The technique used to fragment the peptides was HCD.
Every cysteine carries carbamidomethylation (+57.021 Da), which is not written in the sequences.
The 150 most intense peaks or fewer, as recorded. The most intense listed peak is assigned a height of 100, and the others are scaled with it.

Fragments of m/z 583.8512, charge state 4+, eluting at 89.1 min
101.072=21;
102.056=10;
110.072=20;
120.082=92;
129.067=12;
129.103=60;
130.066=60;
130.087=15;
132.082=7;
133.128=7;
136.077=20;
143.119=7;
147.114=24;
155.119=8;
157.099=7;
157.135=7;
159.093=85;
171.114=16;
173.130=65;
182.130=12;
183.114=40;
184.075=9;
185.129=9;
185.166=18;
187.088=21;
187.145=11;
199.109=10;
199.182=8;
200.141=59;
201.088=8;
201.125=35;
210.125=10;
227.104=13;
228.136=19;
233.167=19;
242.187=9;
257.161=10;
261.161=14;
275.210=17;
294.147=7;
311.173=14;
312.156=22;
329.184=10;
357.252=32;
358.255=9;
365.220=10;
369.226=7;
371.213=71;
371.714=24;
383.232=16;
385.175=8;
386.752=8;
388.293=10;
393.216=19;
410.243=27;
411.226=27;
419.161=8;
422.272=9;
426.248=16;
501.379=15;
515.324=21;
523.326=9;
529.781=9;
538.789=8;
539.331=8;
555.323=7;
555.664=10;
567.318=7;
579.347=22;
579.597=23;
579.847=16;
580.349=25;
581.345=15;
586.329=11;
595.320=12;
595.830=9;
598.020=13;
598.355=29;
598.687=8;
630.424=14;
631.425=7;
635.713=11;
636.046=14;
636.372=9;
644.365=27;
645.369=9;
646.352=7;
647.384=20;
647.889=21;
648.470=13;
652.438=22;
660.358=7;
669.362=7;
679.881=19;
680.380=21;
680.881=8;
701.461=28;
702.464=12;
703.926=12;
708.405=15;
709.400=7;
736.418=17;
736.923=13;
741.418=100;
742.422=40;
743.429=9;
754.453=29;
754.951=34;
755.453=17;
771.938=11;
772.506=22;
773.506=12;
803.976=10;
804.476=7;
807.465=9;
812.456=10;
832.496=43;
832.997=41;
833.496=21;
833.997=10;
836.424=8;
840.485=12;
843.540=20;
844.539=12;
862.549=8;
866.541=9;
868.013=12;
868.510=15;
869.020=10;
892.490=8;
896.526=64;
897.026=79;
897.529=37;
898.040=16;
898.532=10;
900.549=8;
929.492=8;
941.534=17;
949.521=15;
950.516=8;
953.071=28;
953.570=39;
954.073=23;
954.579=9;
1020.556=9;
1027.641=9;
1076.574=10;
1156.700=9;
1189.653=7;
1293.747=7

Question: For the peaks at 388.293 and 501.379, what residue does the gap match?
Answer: The gap amounts to 113.086; the matching residue is leucine or isoleucine (L/I) at residue mass 113.084.

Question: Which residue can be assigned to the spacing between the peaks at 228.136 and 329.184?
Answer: Gap: 101.048 | Match: threonine (T) | Residue mass: 101.048

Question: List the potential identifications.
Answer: QVTVIGAGVTLHEALAAAELLKK
Certainty: high, 99%

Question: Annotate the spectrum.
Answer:
| m/z | ion |
|---|---|
| 897.03 | y(18)++ iso1 |
| 896.53 | y(18)++ |
| 129.10 | y(1)-H2O |
| 200.14 | a(2) |
| 832.50 | y(16)++ |
| 833.00 | y(16)++ iso1 |
| 953.57 | y(19)++ iso1 |
| 897.53 | y(18)++ iso2 |
| 754.95 | y(14)++ iso1 |
| 598.36 | b(6) |
| 754.45 | y(14)++ |
| 701.46 | y(6) |
| 953.07 | y(19)++ |
| 411.23 | b(4)-NH3 |
| 644.37 | b(13)-H2O++ |
| 410.24 | b(4)-H2O |
| 580.35 | b(6)-H2O |
| 147.11 | y(1) |
| 579.60 | p-NH3++++ |
| 954.07 | y(19)++ iso2 |
| 312.16 | b(3)-NH3 |
| 579.35 | p-H2O++++ |
| 680.38 | b(14)-H2O++ iso1 |
| 101.07 | a(1) |
| 647.89 | y(12)++ iso1 |
| 833.50 | y(16)++ iso2 |
| 647.38 | y(12)++ |
| 843.54 | y(8) |
| 110.07 | imm(H) |
| 679.88 | b(14)-H2O++ |
| 228.14 | b(2) |
| 755.45 | y(14)++ iso2 |
| 736.42 | b(15)-H2O++ |
| 275.21 | y(2) |
| 579.85 | p-NH3++++ iso1 |
| 130.09 | y(1)-NH3 |
| 708.41 | b(8)-H2O |
| 868.51 | y(17)++ iso1 |
| 501.38 | y(4) |
| 630.42 | y(5) |
| 636.05 | y(19)+++ iso1 |
| 311.17 | b(3)-H2O |
| 598.02 | y(18)+++ |
| 736.92 | b(15)-H2O++ iso1 |
| 702.46 | y(6) iso1 |
| 844.54 | y(8) iso1 |
| 868.01 | y(17)++ |
| 703.93 | y(13)++ |
| 771.94 | b(16)-H2O++ |
| 635.71 | y(19)+++ |
| 329.18 | b(3) |
| 102.06 | imm(E) |
| 210.13 | b(2)-H2O |
| 388.29 | y(3) |
| 834.00 | y(16)++ iso3 |
| 1156.70 | y(11) |
| 954.58 | y(19)++ iso3 |
| 422.27 | y(8)++ |
| 523.33 | b(5)-H2O |
| 386.75 | y(7)++ |
| 680.88 | b(14)-H2O++ iso2 |
| 631.43 | y(5) iso1 |

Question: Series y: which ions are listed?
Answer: y1, y2, y3, y4, y5, y6, y7, y8, y11, y12, y13, y14, y16, y17, y18 and y19.

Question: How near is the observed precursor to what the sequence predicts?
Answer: The theoretical m/z is 583.8454, which gives an error of +9.9 ppm.